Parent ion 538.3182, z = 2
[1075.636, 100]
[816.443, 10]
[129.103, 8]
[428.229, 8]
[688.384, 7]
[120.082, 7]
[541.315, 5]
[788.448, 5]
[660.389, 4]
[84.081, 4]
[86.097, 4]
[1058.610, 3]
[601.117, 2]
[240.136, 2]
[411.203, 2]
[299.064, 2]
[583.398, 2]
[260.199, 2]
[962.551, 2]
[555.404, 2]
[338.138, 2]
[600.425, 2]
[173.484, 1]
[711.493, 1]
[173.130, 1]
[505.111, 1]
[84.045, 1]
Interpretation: RVGDLFQKL
ID confidence: 0.99
Modified residues: none; Chemical formula: C49H82N14O13; Theoretical neutral mass: 1074.6186 Da; Error: +3.0 ppm; Intensity explained: 84%; Protein: Breakpoint cluster region protein (BCR, P11274); Location: 576-584; Organism: Homo sapiens; Measured neutral mass: 1074.622 Da; Order not fixed by the main ion series: R1-D4, K8-L9
Ion assignments: 84.05 (immonium Q-NH3); 84.08 (immonium K-NH3); 86.10 (immonium L/I); 120.08 (immonium F); 260.20 (y2); 411.20 (b4-NH3); 428.23 (b4); 541.32 (b5); 660.39 (a6); 688.38 (b6); 788.45 (a7); 816.44 (b7); 1075.64 (parent)

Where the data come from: The sample was sourced from Homo sapiens. Digestion: none; peptides measured without protease treatment. Instrument = Orbitrap Fusion.